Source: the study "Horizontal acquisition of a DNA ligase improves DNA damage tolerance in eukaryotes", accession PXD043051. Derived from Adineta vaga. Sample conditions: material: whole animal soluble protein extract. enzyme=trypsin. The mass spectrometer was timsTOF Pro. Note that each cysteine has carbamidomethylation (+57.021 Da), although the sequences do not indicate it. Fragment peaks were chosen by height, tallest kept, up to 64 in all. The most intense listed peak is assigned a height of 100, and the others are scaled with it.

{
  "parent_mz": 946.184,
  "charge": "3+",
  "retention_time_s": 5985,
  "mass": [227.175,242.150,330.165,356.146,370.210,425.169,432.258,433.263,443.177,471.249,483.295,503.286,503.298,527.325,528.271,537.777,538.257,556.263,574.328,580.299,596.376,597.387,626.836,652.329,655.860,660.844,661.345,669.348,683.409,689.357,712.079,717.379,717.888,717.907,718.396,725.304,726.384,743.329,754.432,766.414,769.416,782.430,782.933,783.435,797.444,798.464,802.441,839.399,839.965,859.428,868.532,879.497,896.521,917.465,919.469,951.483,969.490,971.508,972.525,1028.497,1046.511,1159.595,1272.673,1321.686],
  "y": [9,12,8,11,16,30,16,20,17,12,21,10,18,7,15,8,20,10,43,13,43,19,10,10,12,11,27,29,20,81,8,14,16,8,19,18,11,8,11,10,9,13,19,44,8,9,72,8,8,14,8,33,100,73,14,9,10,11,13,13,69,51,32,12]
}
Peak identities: y4 432.258 | y5 503.298 | y6 574.328 | y7 689.357 | y8 802.441 | y9 917.465 | y10 1046.511 | y11 1159.595 | y11^2 580.299 | y12 1272.673 | b2 242.150 | b3 370.210 | b4 483.295 | b5 596.376 | b6 683.409 | b7 797.444 | b8 896.521 | y10-H2O 1028.497 | b8-NH3 879.497 | b12-NH3 1321.686 | internal LL 227.175 | internal ESI 330.165 | internal PEE 356.146 | internal PEES 443.177 | internal PEESI 556.263 | internal PEESII 669.348
Suggested sequence: LQQLLSNVPEESIILLEDIDAATVGR
Assignment confidence: 0.99
Monoisotopic mass: 2835.5230 Da; Matched intensity: 61%; Cleavages seen: 16 of 25; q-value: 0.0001; Precursor neutral mass: 2835.530 Da; Order not shown by the fragments: L1-Q2, P9-I14, T23-R26